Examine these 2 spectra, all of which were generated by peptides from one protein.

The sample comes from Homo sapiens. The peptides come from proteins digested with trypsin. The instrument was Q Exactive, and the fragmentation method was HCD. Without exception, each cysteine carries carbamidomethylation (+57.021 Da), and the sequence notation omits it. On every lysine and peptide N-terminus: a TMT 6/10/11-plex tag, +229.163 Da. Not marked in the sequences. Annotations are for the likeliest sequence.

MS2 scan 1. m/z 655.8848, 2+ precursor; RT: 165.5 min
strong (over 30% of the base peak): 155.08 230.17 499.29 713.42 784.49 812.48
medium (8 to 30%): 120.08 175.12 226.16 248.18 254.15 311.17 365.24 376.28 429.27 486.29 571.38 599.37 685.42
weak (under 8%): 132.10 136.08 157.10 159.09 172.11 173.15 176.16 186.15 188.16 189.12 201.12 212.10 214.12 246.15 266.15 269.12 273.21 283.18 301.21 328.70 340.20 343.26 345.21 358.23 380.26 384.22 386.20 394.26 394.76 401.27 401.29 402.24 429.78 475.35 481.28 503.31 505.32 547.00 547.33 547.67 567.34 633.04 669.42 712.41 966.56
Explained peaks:
  713.42 b7
  230.17 whole tag
  784.49 a8
  812.48 b8
  499.29 y6
  486.29 b4
  254.15 internal-GVP
  599.37 b5
  571.38 a5
  311.17 internal-GGVP
  429.27 b3
  685.42 a7
  246.15 y3
  301.21 b1
  966.56 b10
  358.23 b2
  132.10 y1
  189.12 y2
  214.12 internal-GGV
  401.27 a3
  402.24 y5
  273.21 a1
  345.21 y4
Best match: AGAGLGGVPGVGGL
Match probability: 0.99

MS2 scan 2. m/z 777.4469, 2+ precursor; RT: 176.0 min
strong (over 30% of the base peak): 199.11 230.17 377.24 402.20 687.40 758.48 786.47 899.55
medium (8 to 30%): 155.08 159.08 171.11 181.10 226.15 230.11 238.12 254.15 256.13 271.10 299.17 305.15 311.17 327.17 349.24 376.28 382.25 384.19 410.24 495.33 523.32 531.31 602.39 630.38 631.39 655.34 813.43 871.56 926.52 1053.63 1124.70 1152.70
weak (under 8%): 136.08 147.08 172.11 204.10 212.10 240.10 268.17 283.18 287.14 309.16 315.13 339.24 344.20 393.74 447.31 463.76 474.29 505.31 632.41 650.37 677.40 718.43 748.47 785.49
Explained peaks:
  786.47 b6
  687.40 b5
  402.20 y5
  899.55 b7
  377.24 b1
  230.17 whole tag
  758.48 a6
  199.11 internal-PT
  171.11 internal-PT-CO
  327.17 internal-PTGA
  256.13 internal-PTG
  155.08 internal-PG
  238.12 internal-PTG-H2O
  1053.63 b9
  630.38 b4
  349.24 a1
  531.31 b3
  305.15 y4
  254.15 internal-PGV
  410.24 internal-PGVGV
  602.39 a4
  230.11 internal-TGA
  871.56 a7
  311.17 internal-PGVG
  181.10 internal-PT-H2O
  523.32 internal-PGVGVL
  1152.70 b10
  1124.70 a10
  655.34 y8
  159.08 internal-TG
  384.19 y5-H2O
  147.08 y2
  204.10 y3
  268.17 internal-LPG
  212.10 internal-TGA-H2O
  474.29 b2
  287.14 y4-H2O
Best match: FPGVGVLPGVPTGAG
Match probability: 0.99

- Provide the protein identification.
  Elastin (ELN, P15502).

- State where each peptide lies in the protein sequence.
  AGAGLGGVPGVGGL (108-121), FPGVGVLPGVPTGAG (160-174).

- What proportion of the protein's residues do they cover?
  The peptides include 29 of the 786 residues of the protein (4%).